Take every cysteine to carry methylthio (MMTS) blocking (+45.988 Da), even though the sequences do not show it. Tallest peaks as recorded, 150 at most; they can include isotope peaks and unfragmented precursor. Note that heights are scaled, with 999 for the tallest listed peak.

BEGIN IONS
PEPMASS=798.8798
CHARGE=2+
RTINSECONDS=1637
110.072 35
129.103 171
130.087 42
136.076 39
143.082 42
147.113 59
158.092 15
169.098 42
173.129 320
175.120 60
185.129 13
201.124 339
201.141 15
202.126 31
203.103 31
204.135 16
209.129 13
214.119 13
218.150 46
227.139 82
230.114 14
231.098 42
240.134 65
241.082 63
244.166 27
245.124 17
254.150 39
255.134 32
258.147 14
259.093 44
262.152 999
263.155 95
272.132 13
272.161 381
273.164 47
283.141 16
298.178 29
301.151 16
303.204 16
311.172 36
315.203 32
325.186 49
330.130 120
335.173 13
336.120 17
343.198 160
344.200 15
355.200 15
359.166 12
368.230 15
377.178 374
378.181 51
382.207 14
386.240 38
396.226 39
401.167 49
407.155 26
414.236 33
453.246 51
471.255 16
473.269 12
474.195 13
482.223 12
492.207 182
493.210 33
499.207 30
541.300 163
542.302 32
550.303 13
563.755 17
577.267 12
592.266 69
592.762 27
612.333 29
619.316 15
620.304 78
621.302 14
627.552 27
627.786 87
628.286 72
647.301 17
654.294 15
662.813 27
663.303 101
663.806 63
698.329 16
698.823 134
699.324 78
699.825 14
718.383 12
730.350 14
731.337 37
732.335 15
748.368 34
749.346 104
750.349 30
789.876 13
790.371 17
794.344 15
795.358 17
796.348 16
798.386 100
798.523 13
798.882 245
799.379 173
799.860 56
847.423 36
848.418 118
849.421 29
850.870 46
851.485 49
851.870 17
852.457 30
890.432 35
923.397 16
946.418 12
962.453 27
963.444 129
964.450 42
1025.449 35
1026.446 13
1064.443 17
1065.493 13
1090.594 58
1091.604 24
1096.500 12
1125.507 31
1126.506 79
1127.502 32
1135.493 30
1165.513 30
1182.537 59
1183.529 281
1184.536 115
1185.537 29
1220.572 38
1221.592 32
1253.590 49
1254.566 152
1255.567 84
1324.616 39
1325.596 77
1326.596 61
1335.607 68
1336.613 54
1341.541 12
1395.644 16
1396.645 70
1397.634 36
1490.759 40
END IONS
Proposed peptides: {"SLAAAGYDVEKN[Deamidated]N[Deamidated]SR": "99%"}
Chemical formula: C66H105N19O27; Intensity explained: 72%; Cleavages seen: 13 of 14; Organism: Mus musculus; Neutral mass: 1595.745 Da; Order not shown by the fragments: S1-L2
Fragment annotation:
136.076	imm(Y)
143.082	int AA
158.092	y1-17
173.129	a2
175.120	y1
185.129	int LA
201.124	b2
202.126	b2+i
214.119	int AAA
240.134	int EK-18
244.166	a3
245.124	y2-17
254.150	b3-18
258.147	int EK
262.152	y2
263.155	y2+i
272.161	b3
273.164	b3+i
315.203	a4
325.186	b4-18
336.120	int GYD
343.198	b4
344.200	b4+i
359.166	y3-18
377.178	y3
378.181	y3+i
386.240	a5
396.226	b5-18
407.155	int AGYD
414.236	b5
453.246	b6-18
471.255	b6
474.195	y4-18
482.223	y8^2
492.207	y4
493.210	y4+i
563.755	y9^2
592.266	y10^2
592.762	y10^2+i
620.304	y5
621.302	y5+i
627.786	y11^2
628.286	y11^2+i
654.294	y12-18^2
663.303	y12^2
663.806	y12^2+i
698.823	y13^2
699.324	y13^2+i
699.825	y13^2+2i
731.337	b8-18
732.335	b8-18+i
749.346	b8
750.349	b8+i
789.876	prec-18^2
790.371	prec-17^2
798.882	prec^2
799.379	prec^2+i
848.418	b9
849.421	b9+i
946.418	y8-17
963.444	y8
964.450	y8+i
1126.506	y9
1127.502	y9+i
1165.513	y10-18
1183.529	y10
1184.536	y10+i
1185.537	y10+2i
1220.572	b12
1254.566	y11
1255.567	y11+i
1325.596	y12
1326.596	y12+i
1335.607	b13
1336.613	b13+i
1396.645	y13

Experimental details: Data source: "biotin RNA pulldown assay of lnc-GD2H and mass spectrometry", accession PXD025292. This one is from Mus musculus. Experimental condition: strain: C2C12; material: myoblast cell protein extract; treatment: biotinylated lnc-GD2H RNA pulldown; extract: streptavidin RNA pulldown, excised gel band. Proteins were proteolysed with trypsin. The data come from Q Exactive.